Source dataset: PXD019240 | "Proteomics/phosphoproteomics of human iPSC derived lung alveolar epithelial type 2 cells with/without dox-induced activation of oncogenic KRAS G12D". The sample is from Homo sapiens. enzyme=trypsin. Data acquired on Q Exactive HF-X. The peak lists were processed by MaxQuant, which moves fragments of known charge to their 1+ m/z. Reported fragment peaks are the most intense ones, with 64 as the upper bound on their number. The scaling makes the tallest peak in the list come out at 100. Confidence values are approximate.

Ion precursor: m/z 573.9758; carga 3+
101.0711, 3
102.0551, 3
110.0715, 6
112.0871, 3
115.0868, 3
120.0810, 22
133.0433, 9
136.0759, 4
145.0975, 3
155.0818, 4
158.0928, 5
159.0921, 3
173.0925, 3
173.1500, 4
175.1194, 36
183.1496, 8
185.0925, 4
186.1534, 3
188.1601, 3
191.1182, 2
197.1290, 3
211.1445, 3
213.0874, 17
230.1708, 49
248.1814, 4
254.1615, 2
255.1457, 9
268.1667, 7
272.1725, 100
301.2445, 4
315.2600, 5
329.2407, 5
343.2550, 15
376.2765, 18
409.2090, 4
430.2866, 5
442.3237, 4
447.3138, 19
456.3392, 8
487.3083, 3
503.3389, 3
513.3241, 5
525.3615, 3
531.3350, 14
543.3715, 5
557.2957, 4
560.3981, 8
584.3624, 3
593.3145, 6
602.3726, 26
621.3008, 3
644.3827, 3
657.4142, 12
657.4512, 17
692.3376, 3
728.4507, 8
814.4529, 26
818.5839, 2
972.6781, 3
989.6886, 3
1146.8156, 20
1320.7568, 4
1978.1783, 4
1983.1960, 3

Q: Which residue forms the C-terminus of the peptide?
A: Arginine, symbol R.

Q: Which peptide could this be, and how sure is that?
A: {"[+229.1629]-LSTAPDLTAFSDPR": 0.99}

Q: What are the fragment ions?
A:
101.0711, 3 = unknown
102.0551, 3 = unknown
110.0715, 6 = unknown
112.0871, 3 = immonium R-NH3
115.0868, 3 = unknown
120.0810, 22 = immonium F
133.0433, 9 = unknown
136.0759, 4 = unknown
145.0975, 3 = internal TA-CO
155.0818, 4 = internal TA-H2O
158.0928, 5 = y1-NH3
159.0921, 3 = unknown
173.0925, 3 = internal TA
173.1500, 4 = unknown
175.1194, 36 = y1
183.1496, 8 = unknown
185.0925, 4 = internal PD-CO
186.1534, 3 = unknown
188.1601, 3 = unknown
191.1182, 2 = unknown
197.1290, 3 = unknown
211.1445, 3 = unknown
213.0874, 17 = internal PD
230.1708, 49 = cleaved tag
248.1814, 4 = unknown
254.1615, 2 = y2-H2O
255.1457, 9 = y2-NH3
268.1667, 7 = unknown
272.1725, 100 = y2
301.2445, 4 = unknown
315.2600, 5 = a1
329.2407, 5 = unknown
343.2550, 15 = b1
376.2765, 18 = unknown
409.2090, 4 = unknown
430.2866, 5 = b2
442.3237, 4 = unknown
447.3138, 19 = unknown
456.3392, 8 = unknown
487.3083, 3 = unknown
503.3389, 3 = a3
513.3241, 5 = b3-H2O
525.3615, 3 = unknown
531.3350, 14 = b3
543.3715, 5 = unknown
557.2957, 4 = unknown
560.3981, 8 = unknown
584.3624, 3 = b4-H2O
593.3145, 6 = unknown
602.3726, 26 = b4
621.3008, 3 = y5
644.3827, 3 = unknown
657.4142, 12 = unknown
657.4512, 17 = unknown
692.3376, 3 = y6
728.4507, 8 = unknown
814.4529, 26 = b6
818.5839, 2 = unknown
972.6781, 3 = unknown
989.6886, 3 = unknown
1146.8156, 20 = unknown
1320.7568, 4 = unknown
1978.1783, 4 = unknown
1983.1960, 3 = unknown

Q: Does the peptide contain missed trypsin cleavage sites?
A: No.

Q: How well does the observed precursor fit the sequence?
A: m/z (calc) = 573.9753; error = +0.8 ppm.

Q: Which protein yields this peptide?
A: Runt-related transcription factor 1 (RUNX1, Q01196), residues 294 to 307.

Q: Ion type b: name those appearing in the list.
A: b1, b2, b3, b4 and b6.